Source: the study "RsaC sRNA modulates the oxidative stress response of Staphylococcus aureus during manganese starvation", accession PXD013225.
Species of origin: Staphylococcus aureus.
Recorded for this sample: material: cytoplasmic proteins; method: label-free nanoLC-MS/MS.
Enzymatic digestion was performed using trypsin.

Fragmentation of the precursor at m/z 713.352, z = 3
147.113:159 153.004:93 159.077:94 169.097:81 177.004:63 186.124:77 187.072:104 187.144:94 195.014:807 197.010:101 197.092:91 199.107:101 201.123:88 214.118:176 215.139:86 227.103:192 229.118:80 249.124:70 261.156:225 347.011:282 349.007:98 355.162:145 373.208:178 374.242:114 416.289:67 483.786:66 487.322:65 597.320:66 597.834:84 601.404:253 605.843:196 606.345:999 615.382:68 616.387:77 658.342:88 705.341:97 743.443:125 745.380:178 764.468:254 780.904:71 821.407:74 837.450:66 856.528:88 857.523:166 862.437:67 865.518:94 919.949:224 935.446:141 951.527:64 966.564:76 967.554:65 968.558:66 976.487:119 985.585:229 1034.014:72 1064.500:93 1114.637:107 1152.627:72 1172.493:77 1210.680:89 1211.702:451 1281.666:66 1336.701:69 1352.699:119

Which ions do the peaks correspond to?
147.113 = y1; 416.289 = y4; 601.404 = y6; 764.468 = y7; 865.518 = y8; 966.564 = y9; 483.786 = y9++; 1152.627 = y11; 1281.666 = y12; 1352.699 = y13; 745.380 = y14++; 780.904 = y15++; 862.437 = y16++; 919.949 = y17++; 976.487 = y18++; 1034.014 = y19++; 187.072 = b2; 1172.493 = b11; 159.077 = a2

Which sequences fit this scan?
#1 ADIDYAHAEADTTYGKLGVK (secure, 99%)